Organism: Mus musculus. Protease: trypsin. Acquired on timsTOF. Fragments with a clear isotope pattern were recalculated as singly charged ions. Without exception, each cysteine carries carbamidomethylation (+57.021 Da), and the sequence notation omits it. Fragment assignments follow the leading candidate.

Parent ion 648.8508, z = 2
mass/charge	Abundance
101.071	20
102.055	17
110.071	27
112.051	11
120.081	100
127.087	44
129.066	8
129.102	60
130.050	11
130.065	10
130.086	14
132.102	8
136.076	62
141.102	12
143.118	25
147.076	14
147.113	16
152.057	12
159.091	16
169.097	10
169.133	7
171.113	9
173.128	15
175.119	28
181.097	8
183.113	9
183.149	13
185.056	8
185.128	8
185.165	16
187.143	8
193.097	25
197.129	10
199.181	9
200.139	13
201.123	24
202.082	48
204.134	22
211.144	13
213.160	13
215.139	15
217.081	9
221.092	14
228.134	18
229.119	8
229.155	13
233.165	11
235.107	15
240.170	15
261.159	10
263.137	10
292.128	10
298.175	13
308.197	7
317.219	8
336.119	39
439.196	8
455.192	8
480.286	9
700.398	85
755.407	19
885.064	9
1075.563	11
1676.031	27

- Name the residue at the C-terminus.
  Lysine, written K.

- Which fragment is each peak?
  y1 (147.113), y2 (204.134), y3 (317.219), y4 (480.286), y6 (755.407), b2 (202.082), y1-H2O (129.102), y1-NH3 (130.086), b2-NH3 (185.056), b9-H2O (1075.563), internal FQY (439.196), immonium Q (101.071), immonium F (120.081), immonium Y (136.076)

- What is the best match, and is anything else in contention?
  SNLNIFQYIGK
Match confidence: 99%

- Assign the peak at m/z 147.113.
  Ion y1 is the peak at m/z 147.113: the last residue (K), charge 1+.

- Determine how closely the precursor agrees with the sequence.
  The calculated m/z equals 648.8510; accordingly, the error equals -0.3 ppm.

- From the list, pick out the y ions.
  y1, y2, y3, y4 and y6.

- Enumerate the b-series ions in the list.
  b2.